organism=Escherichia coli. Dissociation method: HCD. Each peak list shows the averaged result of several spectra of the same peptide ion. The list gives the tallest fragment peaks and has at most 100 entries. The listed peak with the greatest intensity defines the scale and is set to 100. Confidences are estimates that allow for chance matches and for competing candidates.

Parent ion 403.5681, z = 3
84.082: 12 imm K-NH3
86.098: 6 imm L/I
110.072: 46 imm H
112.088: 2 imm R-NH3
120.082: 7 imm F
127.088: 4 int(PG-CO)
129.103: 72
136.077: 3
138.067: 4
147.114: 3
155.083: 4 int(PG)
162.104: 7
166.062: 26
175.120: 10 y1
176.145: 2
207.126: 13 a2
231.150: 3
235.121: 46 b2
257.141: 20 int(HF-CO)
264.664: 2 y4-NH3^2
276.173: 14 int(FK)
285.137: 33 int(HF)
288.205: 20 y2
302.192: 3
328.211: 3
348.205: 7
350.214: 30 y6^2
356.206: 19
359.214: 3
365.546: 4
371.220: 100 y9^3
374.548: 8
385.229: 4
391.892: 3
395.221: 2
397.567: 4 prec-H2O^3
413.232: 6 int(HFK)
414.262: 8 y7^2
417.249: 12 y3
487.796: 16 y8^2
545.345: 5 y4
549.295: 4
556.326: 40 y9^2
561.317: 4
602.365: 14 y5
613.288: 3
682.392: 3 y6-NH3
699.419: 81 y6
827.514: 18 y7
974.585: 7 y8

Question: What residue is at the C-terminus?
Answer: R = arginine.

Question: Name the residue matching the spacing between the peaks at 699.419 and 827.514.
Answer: The spacing of 128.095 matches lysine (K), whose residue mass is 128.095.

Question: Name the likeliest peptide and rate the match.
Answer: PHFKPGKELR (confidence 99%)